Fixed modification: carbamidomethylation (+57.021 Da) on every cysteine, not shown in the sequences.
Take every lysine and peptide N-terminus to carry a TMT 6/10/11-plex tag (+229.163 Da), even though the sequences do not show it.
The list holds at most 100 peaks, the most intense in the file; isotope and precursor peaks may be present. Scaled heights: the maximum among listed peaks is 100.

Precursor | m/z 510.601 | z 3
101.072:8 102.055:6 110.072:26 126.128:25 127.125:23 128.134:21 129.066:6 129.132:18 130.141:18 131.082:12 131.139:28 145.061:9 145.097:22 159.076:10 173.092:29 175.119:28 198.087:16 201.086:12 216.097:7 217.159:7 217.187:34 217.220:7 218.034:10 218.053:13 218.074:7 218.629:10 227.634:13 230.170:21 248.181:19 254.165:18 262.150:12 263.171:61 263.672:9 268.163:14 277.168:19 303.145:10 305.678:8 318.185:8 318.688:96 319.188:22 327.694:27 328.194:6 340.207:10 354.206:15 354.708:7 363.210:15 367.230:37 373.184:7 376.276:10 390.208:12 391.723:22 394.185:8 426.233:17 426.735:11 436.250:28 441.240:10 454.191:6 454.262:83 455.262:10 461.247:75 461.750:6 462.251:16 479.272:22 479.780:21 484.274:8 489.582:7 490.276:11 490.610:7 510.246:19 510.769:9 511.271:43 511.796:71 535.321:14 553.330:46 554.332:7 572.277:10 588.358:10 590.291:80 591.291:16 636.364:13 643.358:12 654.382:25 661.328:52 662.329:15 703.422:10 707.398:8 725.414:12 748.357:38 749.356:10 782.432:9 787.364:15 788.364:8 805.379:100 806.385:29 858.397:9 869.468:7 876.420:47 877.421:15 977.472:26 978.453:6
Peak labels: 101.072 -> Imm-Q, 102.055 -> Imm-E, 110.072 -> Imm-H, 126.128 -> tag reporter, 127.125 -> tag reporter, 128.134 -> tag reporter, 129.066 -> internal-AG, 129.132 -> tag reporter, 130.141 -> tag reporter, 131.082 -> internal-SA-CO, 131.139 -> tag reporter, 145.061 -> internal-GS, 145.097 -> internal-TA-CO, 159.076 -> internal-SA, 173.092 -> internal-TA, 175.119 -> y1, 198.087 -> internal-QS-H2O, 201.086 -> internal-AE, 216.097 -> internal-QS, 218.629 -> b2-H2O^2+, 227.634 -> b2^2+, 230.170 -> cleaved tag, 262.150 -> y2, 268.163 -> b3-H2O^2+, 277.168 -> b3^2+, 318.688 -> b4-H2O^2+, 319.188 -> b4-H2O^2+ isotope, 327.694 -> b4^2+, 328.194 -> b4^2+ isotope, 354.206 -> b5-H2O^2+, 354.708 -> b5-H2O^2+ isotope, 363.210 -> b5^2+, 367.230 -> b1, 373.184 -> y3-NH3, 390.208 -> y3, 391.723 -> b6^2+, 394.185 -> y8-H2O^2+, 426.233 -> b7-H2O^2+, 426.735 -> b7-H2O^2+ isotope, 436.250 -> b2-H2O, 454.262 -> b2, 455.262 -> b2 isotope, 461.247 -> y4, 462.251 -> y4 isotope, 535.321 -> b3-H2O, 553.330 -> b3, 554.332 -> b3 isotope, 572.277 -> y5-H2O, 590.291 -> y5, 591.291 -> y5 isotope, 636.364 -> b4-H2O, 654.382 -> b4, 661.328 -> y6, 662.329 -> y6 isotope, 707.398 -> b5-H2O, 725.414 -> b5, 748.357 -> y7, 749.356 -> y7 isotope, 782.432 -> b6, 787.364 -> y8-H2O, 788.364 -> y8-H2O isotope, 805.379 -> y8, 806.385 -> y8 isotope, 858.397 -> y9-H2O, 869.468 -> b7, 876.420 -> y9, 877.421 -> y9 isotope, 977.472 -> y10
Proposed peptides:
- HSVTAGSAEAQSR | very high
Calculated monoisotopic mass: 1528.7797 Da
Intensity explained: 75%
Bonds covered: 12 of 12
Taxon: Rattus norvegicus
Measured neutral mass: 1528.781 Da

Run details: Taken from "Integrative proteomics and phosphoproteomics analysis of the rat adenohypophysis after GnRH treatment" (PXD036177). The sample is from Rattus norvegicus. Experimental condition: material: adenohypophysis; multiplexed conditions: negative control and GnRH (gonadorelin) treated. Proteins were proteolysed with trypsin. Instrument used: Q Exactive HF. Fragmentation used: HCD.